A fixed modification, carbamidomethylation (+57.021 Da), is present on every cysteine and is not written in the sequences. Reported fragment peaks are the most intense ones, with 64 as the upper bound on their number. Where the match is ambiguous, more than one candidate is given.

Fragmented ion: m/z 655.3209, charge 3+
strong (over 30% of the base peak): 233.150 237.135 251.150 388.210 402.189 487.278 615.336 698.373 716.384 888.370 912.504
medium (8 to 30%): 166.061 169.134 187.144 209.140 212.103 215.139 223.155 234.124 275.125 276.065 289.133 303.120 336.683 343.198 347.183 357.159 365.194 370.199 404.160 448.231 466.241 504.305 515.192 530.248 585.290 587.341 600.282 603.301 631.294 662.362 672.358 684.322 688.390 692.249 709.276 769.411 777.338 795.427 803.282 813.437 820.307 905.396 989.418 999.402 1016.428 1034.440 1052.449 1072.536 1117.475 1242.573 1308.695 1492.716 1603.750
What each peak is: {"209.140": "internal-HV-28", "215.139": "y2-18", "223.155": "a2", "233.150": "y2", "237.135": "internal-HV", "251.150": "b2", "275.125": "internal-HH", "276.065": "internal-DC", "289.133": "internal-CK", "343.198": "y3-18", "357.159": "internal-PVC", "365.194": "internal-HVQ", "370.199": "b3-18", "388.210": "b3", "404.160": "internal-CKD", "466.241": "internal-HVQT", "487.278": "b4", "587.341": "a5", "600.282": "internal-PVCKD", "615.336": "b5", "688.390": "a6", "698.373": "b6-18", "716.384": "b6", "795.427": "b7-18", "813.437": "b7", "912.504": "b8", "1034.440": "y8-18", "1052.449": "y8", "1072.536": "b9", "1603.750": "b13"}
Plausible peptides:
1) IHHVQTPVCKDCQQTL | firm, 99%
Formula: C82H134N26O26S2; Calculated monoisotopic mass: 1962.9404 Da; Bonds covered: 10 of 15; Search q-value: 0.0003; From protein: Vitellogenin-6 (vit-6, P18948); Species: Caenorhabditis elegans; Stretches of unproven order: I1-H2, K10-Q13, T15-L16

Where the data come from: The analysed material came from Caenorhabditis elegans. The sample: strain: syp-4::ha(ie29); gfp::cosa-1(meIs8); genotype: HA-tagged SYP-4, GFP-tagged COSA-1; material: meiotic nuclei from germline; time: young adult (48 hours after L1); medium: peptone-enriched nematode growth medium with E. coli OP50; treatment: bait: anti-HA antibody (SYP-4::HA); extract: anti-HA immunoprecipitation, in-gel digestion. Digestion: chymotrypsin.